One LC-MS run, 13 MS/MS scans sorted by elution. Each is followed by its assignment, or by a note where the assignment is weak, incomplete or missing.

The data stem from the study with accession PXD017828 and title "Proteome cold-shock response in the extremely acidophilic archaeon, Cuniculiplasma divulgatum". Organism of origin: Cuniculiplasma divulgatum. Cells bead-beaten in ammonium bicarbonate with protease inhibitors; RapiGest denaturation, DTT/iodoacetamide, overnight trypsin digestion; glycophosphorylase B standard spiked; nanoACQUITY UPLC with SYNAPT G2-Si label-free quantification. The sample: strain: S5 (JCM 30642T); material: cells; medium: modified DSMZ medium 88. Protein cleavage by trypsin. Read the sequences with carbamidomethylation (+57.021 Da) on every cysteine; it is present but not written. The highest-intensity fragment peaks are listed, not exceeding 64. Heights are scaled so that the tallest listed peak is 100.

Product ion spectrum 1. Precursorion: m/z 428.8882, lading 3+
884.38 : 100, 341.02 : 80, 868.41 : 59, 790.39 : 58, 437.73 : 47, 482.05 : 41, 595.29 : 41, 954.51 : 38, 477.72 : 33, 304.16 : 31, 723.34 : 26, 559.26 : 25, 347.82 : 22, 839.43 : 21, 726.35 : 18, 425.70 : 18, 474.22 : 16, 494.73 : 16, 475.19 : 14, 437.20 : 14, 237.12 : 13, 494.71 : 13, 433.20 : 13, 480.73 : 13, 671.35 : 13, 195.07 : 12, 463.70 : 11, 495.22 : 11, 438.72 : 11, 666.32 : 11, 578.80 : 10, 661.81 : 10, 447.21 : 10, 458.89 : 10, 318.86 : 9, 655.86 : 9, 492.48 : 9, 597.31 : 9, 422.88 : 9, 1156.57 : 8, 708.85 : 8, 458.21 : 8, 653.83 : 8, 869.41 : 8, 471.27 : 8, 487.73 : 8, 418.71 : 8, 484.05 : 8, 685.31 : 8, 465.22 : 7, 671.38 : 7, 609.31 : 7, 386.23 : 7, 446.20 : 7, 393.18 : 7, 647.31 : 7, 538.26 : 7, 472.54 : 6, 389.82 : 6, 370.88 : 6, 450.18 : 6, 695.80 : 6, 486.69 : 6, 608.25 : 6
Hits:
  KSDPLEGSPQAR (90%)
Formula: C53H89N17O20
Matched intensity: 11%
Residues the ladder does not order: S2-D3, P4-S8, P9-R12
Explained peaks:
m/z 954.51: y9
m/z 839.43: y8-H2O
m/z 726.35: y7-H2O
m/z 447.21: b9-H2O²⁺
m/z 597.31: y6-H2O
m/z 422.88: precursor-H2O³⁺
m/z 1156.57: y11
m/z 471.27: y4

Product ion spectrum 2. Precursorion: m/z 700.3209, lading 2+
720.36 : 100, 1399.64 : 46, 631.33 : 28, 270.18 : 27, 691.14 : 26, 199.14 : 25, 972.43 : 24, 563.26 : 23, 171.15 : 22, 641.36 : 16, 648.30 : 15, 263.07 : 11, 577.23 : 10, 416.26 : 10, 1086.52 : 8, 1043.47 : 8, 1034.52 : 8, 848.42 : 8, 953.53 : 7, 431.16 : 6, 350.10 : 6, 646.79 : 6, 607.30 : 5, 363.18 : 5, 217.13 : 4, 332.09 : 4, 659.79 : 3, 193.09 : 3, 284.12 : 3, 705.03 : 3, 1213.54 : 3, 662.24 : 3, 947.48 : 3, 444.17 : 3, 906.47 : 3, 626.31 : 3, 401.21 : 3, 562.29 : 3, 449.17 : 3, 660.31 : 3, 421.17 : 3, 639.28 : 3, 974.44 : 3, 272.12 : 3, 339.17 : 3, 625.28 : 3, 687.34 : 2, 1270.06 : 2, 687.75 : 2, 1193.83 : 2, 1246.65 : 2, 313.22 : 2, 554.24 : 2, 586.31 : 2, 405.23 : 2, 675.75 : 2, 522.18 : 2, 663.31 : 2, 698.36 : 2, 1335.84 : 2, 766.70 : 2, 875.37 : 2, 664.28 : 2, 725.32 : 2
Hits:
  ENIAPTEEDPER (90%)
Formula: C57H90N16O25
Matched intensity: 16%
Residues the ladder does not order: E1-I3, E7-D9, P10-R12
Explained peaks:
m/z 1399.64: precursor
m/z 972.43: y8
m/z 1043.47: y9
m/z 626.31: b6
m/z 401.21: y3
m/z 339.17: b3-H2O
m/z 875.37: y7

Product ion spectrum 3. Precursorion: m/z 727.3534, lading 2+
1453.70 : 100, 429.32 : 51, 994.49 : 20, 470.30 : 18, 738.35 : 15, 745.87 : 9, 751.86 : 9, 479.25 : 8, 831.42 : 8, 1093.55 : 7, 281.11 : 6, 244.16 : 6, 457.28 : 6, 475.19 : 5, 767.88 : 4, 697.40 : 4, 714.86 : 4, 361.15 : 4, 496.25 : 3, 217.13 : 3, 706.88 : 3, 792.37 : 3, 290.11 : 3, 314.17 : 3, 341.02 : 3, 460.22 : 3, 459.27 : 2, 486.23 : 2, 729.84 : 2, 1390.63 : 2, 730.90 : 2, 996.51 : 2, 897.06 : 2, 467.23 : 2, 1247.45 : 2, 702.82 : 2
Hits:
  TGMAVYVNTSEGPK (90%)
Formula: C62H100N16O22S
Matched intensity: 15%
Residues the ladder does not order: T1-M3, V7-G12, P13-K14
Explained peaks:
m/z 994.49: y9
m/z 831.42: y8
m/z 1093.55: y10
m/z 244.16: y2
m/z 361.15: b4
m/z 290.11: b3
m/z 460.22: b5

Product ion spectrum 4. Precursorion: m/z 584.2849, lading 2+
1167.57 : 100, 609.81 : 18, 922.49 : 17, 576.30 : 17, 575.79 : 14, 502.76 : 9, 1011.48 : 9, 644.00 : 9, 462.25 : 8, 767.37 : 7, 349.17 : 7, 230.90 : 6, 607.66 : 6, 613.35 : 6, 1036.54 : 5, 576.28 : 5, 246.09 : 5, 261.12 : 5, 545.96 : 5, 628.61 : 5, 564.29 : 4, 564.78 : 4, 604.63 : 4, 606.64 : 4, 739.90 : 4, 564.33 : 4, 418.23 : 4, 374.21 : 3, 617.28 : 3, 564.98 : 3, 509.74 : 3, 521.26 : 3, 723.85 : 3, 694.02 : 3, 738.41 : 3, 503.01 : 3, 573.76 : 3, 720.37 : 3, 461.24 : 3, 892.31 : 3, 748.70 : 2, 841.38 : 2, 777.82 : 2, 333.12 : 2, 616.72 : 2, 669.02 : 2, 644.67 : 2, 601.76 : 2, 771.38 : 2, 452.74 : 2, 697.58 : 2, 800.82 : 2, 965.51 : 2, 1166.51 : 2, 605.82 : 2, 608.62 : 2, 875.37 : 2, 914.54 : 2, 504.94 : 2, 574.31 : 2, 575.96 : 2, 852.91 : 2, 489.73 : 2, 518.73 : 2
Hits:
  MNSPYIISDK (90%)
Formula: C51H82N12O17S
Matched intensity: 40%
Residues the ladder does not order: Y5-I6, S8-K10
Explained peaks:
m/z 1167.57: precursor
m/z 922.49: y8
m/z 462.25: y4
m/z 349.17: y3
m/z 1036.54: y9
m/z 246.09: b2
m/z 418.23: y7²⁺
m/z 738.41: y6
m/z 333.12: b3
m/z 452.74: y8-H2O²⁺

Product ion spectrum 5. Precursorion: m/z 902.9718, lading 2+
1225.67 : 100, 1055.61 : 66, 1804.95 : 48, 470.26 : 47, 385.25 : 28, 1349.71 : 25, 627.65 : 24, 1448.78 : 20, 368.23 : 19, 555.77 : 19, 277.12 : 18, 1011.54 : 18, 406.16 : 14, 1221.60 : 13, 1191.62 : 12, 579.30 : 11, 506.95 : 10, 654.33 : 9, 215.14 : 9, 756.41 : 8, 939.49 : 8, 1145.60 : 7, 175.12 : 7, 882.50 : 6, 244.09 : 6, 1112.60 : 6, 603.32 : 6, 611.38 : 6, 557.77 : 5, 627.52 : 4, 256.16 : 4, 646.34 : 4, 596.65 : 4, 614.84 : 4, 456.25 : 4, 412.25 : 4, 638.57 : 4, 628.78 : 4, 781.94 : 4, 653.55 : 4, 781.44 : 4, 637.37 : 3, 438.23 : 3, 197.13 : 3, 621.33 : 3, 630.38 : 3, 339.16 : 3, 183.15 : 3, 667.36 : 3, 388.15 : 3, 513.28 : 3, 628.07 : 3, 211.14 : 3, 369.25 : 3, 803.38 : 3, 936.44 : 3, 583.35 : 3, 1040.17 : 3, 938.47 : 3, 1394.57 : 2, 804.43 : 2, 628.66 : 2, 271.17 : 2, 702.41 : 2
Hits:
  ENIVYLDNAATTQKPK (90%)
Formula: C79H129N21O27
Matched intensity: 16%
Residues the ladder does not order: E1-N2, Y5-A10, T11-K16
Explained peaks:
m/z 1804.95: precursor
m/z 1349.71: y12
m/z 1448.78: y13
m/z 244.09: b2
m/z 456.25: b4
m/z 438.23: b4-H2O
m/z 339.16: b3-H2O
m/z 702.41: y6

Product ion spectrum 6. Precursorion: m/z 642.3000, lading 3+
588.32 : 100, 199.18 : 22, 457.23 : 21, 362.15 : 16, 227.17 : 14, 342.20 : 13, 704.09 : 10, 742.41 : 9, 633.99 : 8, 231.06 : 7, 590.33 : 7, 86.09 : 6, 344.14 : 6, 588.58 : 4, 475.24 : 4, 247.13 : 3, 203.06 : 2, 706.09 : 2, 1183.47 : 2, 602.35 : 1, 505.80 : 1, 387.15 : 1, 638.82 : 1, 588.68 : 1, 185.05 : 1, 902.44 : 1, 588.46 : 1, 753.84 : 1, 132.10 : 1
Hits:
  GCEEESYKTVPAELANK (60%)
Explained peaks:
m/z 742.41: y7

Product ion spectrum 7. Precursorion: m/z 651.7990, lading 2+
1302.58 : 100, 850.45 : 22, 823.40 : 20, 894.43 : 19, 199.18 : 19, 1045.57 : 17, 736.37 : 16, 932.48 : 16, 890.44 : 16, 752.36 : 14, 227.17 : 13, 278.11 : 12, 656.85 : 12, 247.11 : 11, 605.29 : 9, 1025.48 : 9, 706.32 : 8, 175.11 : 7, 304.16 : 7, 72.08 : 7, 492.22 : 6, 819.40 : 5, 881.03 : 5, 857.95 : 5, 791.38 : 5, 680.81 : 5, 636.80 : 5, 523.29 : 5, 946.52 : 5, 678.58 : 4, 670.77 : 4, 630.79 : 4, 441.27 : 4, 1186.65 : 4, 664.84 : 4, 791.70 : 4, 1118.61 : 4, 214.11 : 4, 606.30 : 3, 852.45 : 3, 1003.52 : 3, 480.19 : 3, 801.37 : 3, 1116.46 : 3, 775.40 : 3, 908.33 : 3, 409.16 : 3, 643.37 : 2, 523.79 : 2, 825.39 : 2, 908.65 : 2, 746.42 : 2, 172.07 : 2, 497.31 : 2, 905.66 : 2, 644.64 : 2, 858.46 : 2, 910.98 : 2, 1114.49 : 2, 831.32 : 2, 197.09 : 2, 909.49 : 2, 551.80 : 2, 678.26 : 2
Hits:
  YNMAAFSVDER (90%)
Formula: C56H83N15O19S
Matched intensity: 39%
Residues the ladder does not order: Y1-N2, S7-D9, E10-R11
Explained peaks:
m/z 1302.58: precursor
m/z 823.40: y7
m/z 894.43: y8
m/z 752.36: y6
m/z 278.11: b2
m/z 605.29: y5
m/z 1025.48: y9
m/z 304.16: y2
m/z 480.19: b4
m/z 409.16: b3

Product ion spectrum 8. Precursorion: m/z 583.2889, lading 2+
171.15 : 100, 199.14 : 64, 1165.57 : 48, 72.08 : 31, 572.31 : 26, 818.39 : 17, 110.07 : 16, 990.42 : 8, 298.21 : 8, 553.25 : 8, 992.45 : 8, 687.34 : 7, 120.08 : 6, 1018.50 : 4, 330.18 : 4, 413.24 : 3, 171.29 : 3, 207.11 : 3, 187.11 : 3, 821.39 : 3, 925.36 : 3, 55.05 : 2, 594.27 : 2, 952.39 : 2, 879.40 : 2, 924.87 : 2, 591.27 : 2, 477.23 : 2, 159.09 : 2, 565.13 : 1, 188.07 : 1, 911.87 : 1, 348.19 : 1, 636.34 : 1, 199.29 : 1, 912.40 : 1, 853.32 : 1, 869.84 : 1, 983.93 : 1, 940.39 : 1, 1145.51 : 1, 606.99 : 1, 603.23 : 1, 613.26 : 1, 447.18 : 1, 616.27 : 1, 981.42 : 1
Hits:
  FSIMDPNSVR (90%)
Formula: C50H80N14O16S
Matched intensity: 29%
Residues the ladder does not order: S2-I3, P6-R10
Explained peaks:
m/z 1165.57: precursor
m/z 572.31: y5
m/z 818.39: y7
m/z 687.34: y6
m/z 120.08: imm. F
m/z 1018.50: y9
m/z 330.18: b3-H2O
m/z 207.11: a2
m/z 348.19: b3

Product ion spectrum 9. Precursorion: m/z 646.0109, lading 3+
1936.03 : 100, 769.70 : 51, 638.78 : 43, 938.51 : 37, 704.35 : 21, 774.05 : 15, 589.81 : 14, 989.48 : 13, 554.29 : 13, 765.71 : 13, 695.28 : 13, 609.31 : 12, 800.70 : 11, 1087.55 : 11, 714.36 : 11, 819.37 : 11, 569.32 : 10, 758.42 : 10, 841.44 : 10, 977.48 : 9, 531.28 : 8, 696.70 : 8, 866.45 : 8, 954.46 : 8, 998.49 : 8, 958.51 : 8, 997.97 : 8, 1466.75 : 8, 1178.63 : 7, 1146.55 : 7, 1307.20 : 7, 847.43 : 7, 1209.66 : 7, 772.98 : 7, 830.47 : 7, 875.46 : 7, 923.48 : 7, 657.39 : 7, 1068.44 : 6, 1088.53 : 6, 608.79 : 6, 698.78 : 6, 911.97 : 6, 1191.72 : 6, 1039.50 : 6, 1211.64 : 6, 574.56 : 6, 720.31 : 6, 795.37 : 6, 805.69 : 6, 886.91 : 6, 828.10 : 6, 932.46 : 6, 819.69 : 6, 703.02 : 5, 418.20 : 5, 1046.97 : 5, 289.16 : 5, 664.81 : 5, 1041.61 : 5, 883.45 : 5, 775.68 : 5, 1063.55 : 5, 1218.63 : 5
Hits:
  IAGGGHTISAIEALNIENR (90%)
Formula: C82H138N26O28
Matched intensity: 12%
Residues the ladder does not order: A2-I11, L14-N15, E17-R19
Explained peaks:
m/z 589.81: b13²⁺
m/z 554.29: b12²⁺
m/z 758.42: y6
m/z 531.28: y4
m/z 958.51: y8
m/z 1178.63: b13
m/z 847.43: b10-H2O
m/z 911.97: y18²⁺
m/z 1211.64: y11-H2O
m/z 418.20: y3

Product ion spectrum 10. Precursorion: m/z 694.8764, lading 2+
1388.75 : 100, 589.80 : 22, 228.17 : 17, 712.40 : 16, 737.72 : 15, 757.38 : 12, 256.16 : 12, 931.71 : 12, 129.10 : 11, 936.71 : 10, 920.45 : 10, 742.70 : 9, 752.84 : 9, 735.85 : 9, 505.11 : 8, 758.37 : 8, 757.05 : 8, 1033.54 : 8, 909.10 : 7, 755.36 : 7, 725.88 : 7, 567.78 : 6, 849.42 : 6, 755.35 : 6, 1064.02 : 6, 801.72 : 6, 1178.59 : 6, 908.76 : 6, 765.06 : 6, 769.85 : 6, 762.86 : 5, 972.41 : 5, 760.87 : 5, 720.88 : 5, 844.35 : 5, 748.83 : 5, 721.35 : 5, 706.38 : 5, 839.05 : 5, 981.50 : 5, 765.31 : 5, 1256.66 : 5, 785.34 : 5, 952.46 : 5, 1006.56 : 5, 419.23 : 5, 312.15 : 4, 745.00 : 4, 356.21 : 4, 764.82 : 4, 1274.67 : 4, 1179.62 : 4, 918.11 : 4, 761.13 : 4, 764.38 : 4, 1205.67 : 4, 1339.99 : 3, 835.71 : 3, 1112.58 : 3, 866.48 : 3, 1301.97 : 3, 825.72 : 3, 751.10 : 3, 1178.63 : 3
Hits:
  ELILANQLMSEK (90%)
Formula: C60H105N15O20S
Matched intensity: 25%
Residues the ladder does not order: E1-I3, N6-K12
Explained peaks:
m/z 1388.75: precursor
m/z 920.45: y8
m/z 1033.54: y9
m/z 849.42: y7
m/z 356.21: b3

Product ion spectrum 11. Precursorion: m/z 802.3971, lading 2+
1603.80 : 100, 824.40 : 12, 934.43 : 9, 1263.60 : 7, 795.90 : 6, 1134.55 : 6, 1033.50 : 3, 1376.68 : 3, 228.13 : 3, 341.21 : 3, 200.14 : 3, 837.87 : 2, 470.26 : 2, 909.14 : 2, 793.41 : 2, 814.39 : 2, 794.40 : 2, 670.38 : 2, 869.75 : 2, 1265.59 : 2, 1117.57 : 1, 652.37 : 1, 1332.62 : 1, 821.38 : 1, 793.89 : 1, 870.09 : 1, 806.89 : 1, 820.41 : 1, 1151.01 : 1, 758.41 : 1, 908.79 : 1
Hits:
  NLLETVGDEDVMLR (90%)
Formula: C67H114N18O25S
Matched intensity: 79%
Residues the ladder does not order: N1-L2, G7-R14
Explained peaks:
m/z 1603.80: precursor
m/z 934.43: y8
m/z 1263.60: y11
m/z 1134.55: y10
m/z 1033.50: y9
m/z 1376.68: y12
m/z 228.13: b2
m/z 341.21: b3
m/z 200.14: a2
m/z 470.26: b4
m/z 793.41: precursor-H2O²⁺
m/z 670.38: b6
m/z 652.37: b6-H2O
m/z 793.89: precursor-NH3²⁺

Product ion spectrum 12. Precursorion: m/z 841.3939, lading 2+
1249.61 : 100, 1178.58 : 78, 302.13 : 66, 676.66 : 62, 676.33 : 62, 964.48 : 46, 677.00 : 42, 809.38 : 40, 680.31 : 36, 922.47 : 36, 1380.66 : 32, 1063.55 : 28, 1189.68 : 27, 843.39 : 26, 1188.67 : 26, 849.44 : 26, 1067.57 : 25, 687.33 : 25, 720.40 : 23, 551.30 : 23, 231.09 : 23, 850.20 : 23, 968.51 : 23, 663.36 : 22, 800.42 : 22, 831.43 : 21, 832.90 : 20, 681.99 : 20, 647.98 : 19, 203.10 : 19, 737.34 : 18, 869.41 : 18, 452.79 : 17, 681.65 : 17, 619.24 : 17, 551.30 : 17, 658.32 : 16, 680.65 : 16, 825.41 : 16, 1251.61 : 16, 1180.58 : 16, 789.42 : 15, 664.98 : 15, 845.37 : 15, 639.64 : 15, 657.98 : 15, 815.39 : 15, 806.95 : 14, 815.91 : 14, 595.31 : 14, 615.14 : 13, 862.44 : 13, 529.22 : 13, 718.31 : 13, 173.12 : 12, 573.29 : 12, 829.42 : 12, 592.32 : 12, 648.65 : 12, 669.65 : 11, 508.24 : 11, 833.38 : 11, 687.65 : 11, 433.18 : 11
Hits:
  TEAMADVDEGIDFLR (99%)
Formula: C71H112N18O27S
Matched intensity: 33%
Residues the ladder does not order: T1-E2, G10-R15
Explained peaks:
m/z 1249.61: y11
m/z 1178.58: y10
m/z 302.13: b3
m/z 964.48: y8
m/z 1380.66: y12
m/z 1063.55: y9
m/z 849.44: y7
m/z 720.40: y6
m/z 231.09: b2
m/z 831.43: y7-H2O
m/z 203.10: a2
m/z 619.24: b6
m/z 718.31: b7
m/z 433.18: b4

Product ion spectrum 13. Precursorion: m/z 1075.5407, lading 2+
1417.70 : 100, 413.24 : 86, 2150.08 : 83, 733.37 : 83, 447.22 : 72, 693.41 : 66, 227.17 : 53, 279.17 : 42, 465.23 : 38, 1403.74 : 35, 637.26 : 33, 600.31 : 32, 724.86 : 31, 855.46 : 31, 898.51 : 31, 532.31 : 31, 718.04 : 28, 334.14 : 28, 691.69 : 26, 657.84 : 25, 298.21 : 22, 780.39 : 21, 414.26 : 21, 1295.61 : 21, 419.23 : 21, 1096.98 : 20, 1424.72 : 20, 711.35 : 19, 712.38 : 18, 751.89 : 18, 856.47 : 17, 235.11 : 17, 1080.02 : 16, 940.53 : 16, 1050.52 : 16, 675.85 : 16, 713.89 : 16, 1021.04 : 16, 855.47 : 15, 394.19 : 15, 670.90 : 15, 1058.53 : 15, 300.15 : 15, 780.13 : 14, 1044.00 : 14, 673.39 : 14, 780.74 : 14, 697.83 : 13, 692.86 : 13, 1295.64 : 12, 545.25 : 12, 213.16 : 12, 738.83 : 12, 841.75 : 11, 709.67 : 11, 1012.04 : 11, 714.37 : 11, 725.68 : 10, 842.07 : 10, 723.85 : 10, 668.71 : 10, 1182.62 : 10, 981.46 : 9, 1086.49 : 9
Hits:
  IVFFDESDQLTPEAQAALR (60%)
Explained peaks:
m/z 2150.08: precursor
m/z 1295.61: b11
m/z 855.47: y8
m/z 1295.64: y12-NH3
m/z 213.16: b2